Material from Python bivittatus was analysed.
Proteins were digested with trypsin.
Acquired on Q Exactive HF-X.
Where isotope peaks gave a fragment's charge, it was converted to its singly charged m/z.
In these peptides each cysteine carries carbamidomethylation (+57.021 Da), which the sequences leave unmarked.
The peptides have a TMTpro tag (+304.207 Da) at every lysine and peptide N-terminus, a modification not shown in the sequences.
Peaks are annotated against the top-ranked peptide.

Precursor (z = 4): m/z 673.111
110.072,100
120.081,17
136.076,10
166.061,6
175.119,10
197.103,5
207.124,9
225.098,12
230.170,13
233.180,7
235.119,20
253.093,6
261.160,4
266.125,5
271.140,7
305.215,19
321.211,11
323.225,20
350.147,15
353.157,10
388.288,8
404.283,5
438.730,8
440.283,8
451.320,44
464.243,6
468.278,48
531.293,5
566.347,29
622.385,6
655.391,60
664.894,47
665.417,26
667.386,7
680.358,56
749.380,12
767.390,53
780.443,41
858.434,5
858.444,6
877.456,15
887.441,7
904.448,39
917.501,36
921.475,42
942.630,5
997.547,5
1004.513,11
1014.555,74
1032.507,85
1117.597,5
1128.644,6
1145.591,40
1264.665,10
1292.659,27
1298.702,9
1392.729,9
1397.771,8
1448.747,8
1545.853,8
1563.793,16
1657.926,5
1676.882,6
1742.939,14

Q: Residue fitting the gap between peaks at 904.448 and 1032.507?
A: Taking the difference yields 128.059, in agreement with glutamine (Q), residue mass 128.059.

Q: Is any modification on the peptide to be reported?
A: No modifications to list.

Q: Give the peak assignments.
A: 451.320 is y1 +K, 566.347 is y2 +D, 665.417 is y3 +V, 780.443 is y4 +D, 917.501 is y5 +H, 1014.555 is y6 +P, 1298.702 is y9 +GNL, 1397.771 is y10 +V, 1657.926 is y12 +LF, 468.278 is b1 +Y, 680.358 is b3 +PD, 767.390 is b4 +S, 904.448 is b5 +H, 1032.507 is b6 +Q, 1145.591 is b7 +L, 1292.659 is b8 +F, 1448.747 is b10 +VG, 749.380 is b4-H2O, 440.283 is a1, 1004.513 is a6, 1117.597 is a7, 1264.665 is a8, 197.103 is internal SH-CO, 207.124 is internal PH-CO, 225.098 is internal SH, 235.119 is internal PH, 253.093 is internal HD, 261.160 is internal LF, 266.125 is internal HQ, 271.140 is internal VGN, 350.147 is internal PHD, 353.157 is internal SHQ, 110.072 is H immonium, 120.081 is F immonium, 136.076 is Y immonium, 305.215 is intact tag

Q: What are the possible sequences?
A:
1. YPDSHQLFVGNLPHDVDK (0.99)